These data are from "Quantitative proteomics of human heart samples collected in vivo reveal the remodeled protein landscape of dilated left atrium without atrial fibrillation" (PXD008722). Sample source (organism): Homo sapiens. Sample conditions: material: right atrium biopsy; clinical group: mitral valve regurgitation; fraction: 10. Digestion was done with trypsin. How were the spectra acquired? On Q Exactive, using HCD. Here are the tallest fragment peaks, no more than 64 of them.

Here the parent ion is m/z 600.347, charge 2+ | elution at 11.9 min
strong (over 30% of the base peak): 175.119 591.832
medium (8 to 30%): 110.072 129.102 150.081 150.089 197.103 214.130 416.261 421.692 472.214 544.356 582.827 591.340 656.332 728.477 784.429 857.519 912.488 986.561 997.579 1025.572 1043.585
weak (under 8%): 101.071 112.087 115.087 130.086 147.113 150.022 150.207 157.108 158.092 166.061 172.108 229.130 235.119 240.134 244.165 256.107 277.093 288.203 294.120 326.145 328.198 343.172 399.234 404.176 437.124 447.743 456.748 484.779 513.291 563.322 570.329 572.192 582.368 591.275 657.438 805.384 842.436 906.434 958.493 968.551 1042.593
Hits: {"GREEAIKQLR": "99%"}
PTMs: none | Calculated monoisotopic mass: 1198.6782 Da | Matched intensity: 64% | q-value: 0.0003 | Source protein: Myosin-11 (MYH11, P35749) | Position in protein: 1639-1648 | Protein's organism: Homo sapiens | Precursor neutral mass: 1198.679 Da
Peak labels: imm. Q at 101.071; imm. R-NH3 at 112.087; y1-H2O at 157.108; y1-NH3 at 158.092; y1 at 175.119; b2-NH3 at 197.103; b2 at 214.130; y2 at 288.203; b3-NH3 at 326.145; b3 at 343.172; y3-NH3 at 399.234; y3 at 416.261; b8-H2O(2+) at 447.743; b8(2+) at 456.748; b4 at 472.214; y8-H2O(2+) at 484.779; b9(2+) at 513.291; y4 at 544.356; y9-NH3(2+) at 563.322; precursor-H2O(2+) at 591.340; precursor-NH3(2+) at 591.832; b6 at 656.332; y5 at 657.438; y6 at 728.477; b7 at 784.429; y7 at 857.519; b8 at 912.488; y8-H2O at 968.551; y8 at 986.561; a9 at 997.579; b9 at 1025.572